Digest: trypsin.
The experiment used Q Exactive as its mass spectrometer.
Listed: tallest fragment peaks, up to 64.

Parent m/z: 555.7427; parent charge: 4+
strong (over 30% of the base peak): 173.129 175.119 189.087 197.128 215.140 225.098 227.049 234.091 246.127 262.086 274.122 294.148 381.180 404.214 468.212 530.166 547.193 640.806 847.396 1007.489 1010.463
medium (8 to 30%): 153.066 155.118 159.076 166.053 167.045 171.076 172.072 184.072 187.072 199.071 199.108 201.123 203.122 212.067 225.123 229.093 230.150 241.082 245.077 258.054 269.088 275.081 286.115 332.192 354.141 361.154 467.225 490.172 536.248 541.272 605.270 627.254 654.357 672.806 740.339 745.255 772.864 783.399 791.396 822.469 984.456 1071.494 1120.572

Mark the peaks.
294.148 [y2] | 381.180 [y3] | 468.212 [y4] | 605.270 [y5] | 847.396 [y7] | 984.456 [y8] | 1071.494 [y9] | 536.248 [y9++] | 672.806 [y11++] | 772.864 [y13++] | 262.086 [b2] | 490.172 [b4] | 547.193 [b5] | 230.150 [y2-CH4SO] | 404.214 [y4-CH4SO] | 541.272 [y5-CH4SO] | 654.357 [y6-CH4SO] | 783.399 [y7-CH4SO] | 1007.489 [y9-CH4SO] | 1120.572 [y10-CH4SO] | 640.806 [y11-CH4SO++] | 530.166 [b5-NH3] | 745.255 [b7-H2O] | 234.091 [a2] | 286.115 [int(NNG)] | 354.141 [int(SHE)] | 361.154 [int(SIC[Carbamidomethyl])] | 467.225 [int(LSHE)]

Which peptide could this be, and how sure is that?
TC[Carbamidomethyl]NNGESIC[Carbamidomethyl]LSHEIHSSM[Oxidation]K (almost certain, 99%)

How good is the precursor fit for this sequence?
Computed m/z 555.7424, giving +0.5 ppm error.

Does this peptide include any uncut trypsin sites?
No missed cleavages.

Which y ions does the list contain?
y2, y3, y4, y5, y7, y8, y9, y11 and y13.

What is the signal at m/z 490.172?
The ion observed at m/z 490.172 is b4. It represents the first 4 residues (TCNN), charge 1+.